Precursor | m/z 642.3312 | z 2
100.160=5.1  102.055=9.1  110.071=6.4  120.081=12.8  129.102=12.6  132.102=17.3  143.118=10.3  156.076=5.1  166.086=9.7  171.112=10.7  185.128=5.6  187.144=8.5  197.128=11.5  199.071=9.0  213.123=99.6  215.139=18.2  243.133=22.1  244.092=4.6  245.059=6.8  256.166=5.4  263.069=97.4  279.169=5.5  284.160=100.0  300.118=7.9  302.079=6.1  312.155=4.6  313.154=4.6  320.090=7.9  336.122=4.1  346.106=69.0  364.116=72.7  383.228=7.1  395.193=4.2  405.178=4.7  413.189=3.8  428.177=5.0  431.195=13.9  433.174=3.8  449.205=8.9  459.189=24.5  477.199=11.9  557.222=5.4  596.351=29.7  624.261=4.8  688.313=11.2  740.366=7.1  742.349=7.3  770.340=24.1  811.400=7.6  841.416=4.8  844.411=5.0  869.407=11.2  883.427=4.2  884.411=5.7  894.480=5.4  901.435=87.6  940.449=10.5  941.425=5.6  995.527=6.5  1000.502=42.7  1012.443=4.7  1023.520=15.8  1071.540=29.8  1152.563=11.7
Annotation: imm. E (102.055); y1 (132.102); internal-VA-CO (143.118); internal-VA (171.112); a2 (185.128); b2 (213.123); y2-H2O (243.133); internal-NE (244.092); a3 (256.166); b3 (284.160); b4 (383.228); internal-PSNE (428.177); internal-PSNEE (557.222); b6 (596.351); y6 (688.313); y7 (844.411); y8-H2O (883.427); y8-NH3 (884.411); b9 (894.480); y8 (901.435); a10 (995.527); y9 (1000.502); b10 (1023.520); y10 (1071.540); b11 (1152.563)
Peptide: [+42.0106]-AVAVGRPSNEEL, probability 99%
Modifications: acetylation on the N-terminus
Calculated mass: 1282.6517 Da
Precursor mass error: -3.0 ppm
Intensity explained: 50%
Backbone bonds with an ion: 8 of 11
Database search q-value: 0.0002

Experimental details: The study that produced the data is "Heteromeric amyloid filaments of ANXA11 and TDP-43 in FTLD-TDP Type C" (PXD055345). Material from Homo sapiens was analysed. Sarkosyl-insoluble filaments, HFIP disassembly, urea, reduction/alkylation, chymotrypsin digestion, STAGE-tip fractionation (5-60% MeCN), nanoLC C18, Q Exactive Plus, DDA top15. enzyme=chymotrypsin. These are HCD spectra acquired on Q Exactive Plus.